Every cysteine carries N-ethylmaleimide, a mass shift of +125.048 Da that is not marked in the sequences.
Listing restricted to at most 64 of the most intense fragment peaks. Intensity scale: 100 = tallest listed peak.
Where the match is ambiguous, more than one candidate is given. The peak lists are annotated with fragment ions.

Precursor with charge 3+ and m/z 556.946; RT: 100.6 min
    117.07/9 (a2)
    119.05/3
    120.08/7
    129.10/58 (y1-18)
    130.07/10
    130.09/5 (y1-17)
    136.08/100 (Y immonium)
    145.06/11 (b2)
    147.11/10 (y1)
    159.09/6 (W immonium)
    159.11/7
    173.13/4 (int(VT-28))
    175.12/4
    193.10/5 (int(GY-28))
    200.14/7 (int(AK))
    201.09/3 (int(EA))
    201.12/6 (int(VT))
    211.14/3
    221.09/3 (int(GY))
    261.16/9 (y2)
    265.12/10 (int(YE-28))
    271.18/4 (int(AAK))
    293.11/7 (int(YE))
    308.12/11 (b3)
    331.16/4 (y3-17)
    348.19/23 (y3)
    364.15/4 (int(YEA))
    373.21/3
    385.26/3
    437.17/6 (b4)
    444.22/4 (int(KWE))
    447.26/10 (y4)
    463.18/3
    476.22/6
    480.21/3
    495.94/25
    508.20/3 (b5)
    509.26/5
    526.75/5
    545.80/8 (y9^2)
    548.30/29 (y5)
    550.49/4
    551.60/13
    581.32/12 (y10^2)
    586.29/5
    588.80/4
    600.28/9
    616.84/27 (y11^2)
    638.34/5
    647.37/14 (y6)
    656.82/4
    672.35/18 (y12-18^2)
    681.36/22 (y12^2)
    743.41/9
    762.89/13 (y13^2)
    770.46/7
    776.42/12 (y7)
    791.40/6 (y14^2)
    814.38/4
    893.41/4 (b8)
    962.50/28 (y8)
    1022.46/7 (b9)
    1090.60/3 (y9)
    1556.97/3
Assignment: SGYEAAKWEVTVSNK
Assignment confidence: near certain
Also possible: none close
Modifications: none | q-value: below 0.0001 | Observed mass: 1667.816 Da | Residues whose order the peaks leave open: none

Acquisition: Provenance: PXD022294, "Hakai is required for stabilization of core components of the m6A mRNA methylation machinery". The sample analysed here came from Drosophila melanogaster. Protein cleavage by trypsin. Instrument: Q Exactive Plus; fragmentation: HCD.